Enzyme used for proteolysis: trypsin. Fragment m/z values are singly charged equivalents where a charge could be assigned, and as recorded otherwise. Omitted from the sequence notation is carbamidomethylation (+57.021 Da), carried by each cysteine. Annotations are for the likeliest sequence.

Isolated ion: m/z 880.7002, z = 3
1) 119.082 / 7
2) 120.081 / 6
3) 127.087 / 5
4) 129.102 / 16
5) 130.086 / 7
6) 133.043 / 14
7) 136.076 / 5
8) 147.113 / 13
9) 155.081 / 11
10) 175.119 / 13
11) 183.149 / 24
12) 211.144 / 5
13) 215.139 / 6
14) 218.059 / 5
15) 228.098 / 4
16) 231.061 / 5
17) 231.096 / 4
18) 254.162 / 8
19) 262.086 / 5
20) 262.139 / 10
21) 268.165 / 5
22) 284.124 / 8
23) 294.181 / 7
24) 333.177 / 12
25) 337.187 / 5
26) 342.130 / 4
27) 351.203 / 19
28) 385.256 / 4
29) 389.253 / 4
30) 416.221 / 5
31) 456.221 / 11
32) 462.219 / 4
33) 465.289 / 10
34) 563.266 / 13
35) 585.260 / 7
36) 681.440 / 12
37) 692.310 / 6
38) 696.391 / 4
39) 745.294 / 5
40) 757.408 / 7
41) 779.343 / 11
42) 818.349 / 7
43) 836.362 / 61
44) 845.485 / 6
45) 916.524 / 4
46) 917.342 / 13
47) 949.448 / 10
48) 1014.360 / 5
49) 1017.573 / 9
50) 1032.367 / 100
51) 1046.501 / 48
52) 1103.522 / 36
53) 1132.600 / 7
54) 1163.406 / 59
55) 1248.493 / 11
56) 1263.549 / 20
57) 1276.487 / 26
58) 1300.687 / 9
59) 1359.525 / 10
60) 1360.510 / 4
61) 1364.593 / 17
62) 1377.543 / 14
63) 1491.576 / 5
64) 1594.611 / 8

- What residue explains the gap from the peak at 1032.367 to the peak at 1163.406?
  The interval measures 131.039 and matches methionine (M), residue mass 131.040.

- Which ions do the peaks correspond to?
  GP-CO internal	127.087
y1-H2O	129.102
y1-NH3	130.086
immonium C(cam)	133.043
y1	147.113
GP internal	155.081
PI-CO internal	183.149
PI internal	211.144
LT internal	215.139
CG internal	218.059
DD internal	231.061
ET internal	231.096
b2	254.162
TC internal	262.086
y2	262.139
GPI internal	268.165
y3	333.177
b4	456.221
y4	462.219
y5	563.266
b5	585.260
y6	692.310
b6	745.294
y7	779.343
y8-H2O	818.349
y8	836.362
b8	917.342
y9	949.448
b9-H2O	1014.360
b9	1032.367
y10	1046.501
y11	1103.522
b10	1163.406
a11	1248.493
y12	1263.549
b11	1276.487
b12-H2O	1359.525
b12-NH3	1360.510
y13	1364.593
b12	1377.543
b14	1594.611

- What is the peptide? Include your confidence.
  RPSDECGDDMLTCGPIGSETEADK
Confidence: 99%

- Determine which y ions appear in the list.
  y1, y2, y3, y4, y5, y6, y7, y8, y9, y10, y11, y12 and y13.

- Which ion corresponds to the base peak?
  For m/z 1032.367, the assignment is b9: the first 9 residues (RPSDECGDD), charge 1+.